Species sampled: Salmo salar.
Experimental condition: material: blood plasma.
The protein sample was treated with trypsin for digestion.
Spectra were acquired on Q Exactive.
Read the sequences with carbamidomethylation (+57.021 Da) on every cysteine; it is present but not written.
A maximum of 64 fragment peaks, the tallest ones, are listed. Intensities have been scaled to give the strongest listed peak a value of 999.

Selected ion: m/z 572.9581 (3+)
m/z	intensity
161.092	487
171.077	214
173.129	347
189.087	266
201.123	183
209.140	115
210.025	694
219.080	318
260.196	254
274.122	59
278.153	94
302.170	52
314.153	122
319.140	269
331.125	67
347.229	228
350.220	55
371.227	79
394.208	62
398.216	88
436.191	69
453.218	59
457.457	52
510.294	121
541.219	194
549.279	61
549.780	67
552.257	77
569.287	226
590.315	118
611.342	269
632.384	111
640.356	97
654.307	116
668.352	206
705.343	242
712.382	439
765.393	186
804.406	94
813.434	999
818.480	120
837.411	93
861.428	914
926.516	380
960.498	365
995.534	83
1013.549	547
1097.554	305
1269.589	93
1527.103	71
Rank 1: STGNFLHVGVDSNELK, probability 99%
Mods: none
Monoisotopic mass: 1715.8479 Da
Cleavages seen: 8 of 15
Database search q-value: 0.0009
Precursor neutral mass: 1715.852 Da
Termini: one end was not made by the enzyme
Order not fixed by the main ion series: S1-T2, G3-L6, S12-E14, L15-K16
Assigned peaks: y2 +LK (260.196); y5 +SNE (590.315); y6 +D (705.343); y7 +V (804.406); y8 +G (861.428); y9 +V (960.498); y10 +H (1097.554); y10^2+ (549.279); b2 +ST (189.087); y3-H2O (371.227); b2-H2O (171.077); a2 (161.092); internal GNF (319.140); internal SNE (331.125); internal LHV (350.220); internal FLH (398.216); y10^2+ isotope (549.780)